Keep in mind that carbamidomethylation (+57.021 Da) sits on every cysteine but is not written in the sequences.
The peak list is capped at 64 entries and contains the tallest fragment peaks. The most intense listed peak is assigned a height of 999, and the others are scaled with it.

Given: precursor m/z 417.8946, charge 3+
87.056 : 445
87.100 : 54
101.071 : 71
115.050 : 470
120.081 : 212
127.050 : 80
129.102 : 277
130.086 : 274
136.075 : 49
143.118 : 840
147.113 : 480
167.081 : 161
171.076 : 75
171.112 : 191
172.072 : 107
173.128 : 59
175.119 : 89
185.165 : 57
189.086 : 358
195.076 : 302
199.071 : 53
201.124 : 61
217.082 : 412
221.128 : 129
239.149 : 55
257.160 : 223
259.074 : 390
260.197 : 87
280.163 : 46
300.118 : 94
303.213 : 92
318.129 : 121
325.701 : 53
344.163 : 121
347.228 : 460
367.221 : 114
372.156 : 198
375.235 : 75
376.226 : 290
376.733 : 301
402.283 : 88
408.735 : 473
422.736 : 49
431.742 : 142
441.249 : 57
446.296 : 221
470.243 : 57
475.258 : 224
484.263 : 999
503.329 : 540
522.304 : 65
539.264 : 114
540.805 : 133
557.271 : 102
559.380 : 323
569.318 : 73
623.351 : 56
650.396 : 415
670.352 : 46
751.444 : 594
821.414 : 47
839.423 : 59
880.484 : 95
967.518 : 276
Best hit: GGGISETFTVRK
Assignment confidence: 0.99
Also possible: none
Precursor mass error: +0.1 ppm
Intensity explained: 65%
Bond coverage: 10 of 11
Species: Bacillus atrophaeus
Measured neutral mass: 1250.662 Da
Fragment assignments: 484.263: y8^2+; 143.118: internal GI-CO; 751.444: y6; 503.329: y4; 147.113: y1; 115.050: b2; 87.056: a2; 650.396: y5; 217.082: internal SE; 189.086: internal SE-CO; 376.226: y6^2+; 129.102: y1-H2O; 967.518: y8; 130.086: y1-NH3; 475.258: y8-H2O^2+; 120.081: immonium F; 171.112: internal GI; 431.742: y7-H2O^2+; 540.805: y9^2+; 318.129: internal SET; 367.221: y6-H2O^2+; 172.072: b3; 880.484: y7; 300.118: internal SET-H2O; 303.213: y2; 402.283: y3; 569.318: y10^2+; 201.124: internal IS; 173.128: internal IS-CO; 199.071: internal SE-H2O; 325.701: y5^2+

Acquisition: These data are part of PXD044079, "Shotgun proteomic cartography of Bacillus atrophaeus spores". Species sampled: Bacillus atrophaeus ATCC 9372. Sample conditions: strain: ATCC 9372; material: spores; extract: SDS-PAGE single band, trypsin digest. Proteins were digested with trypsin. Instrument: Q Exactive HF.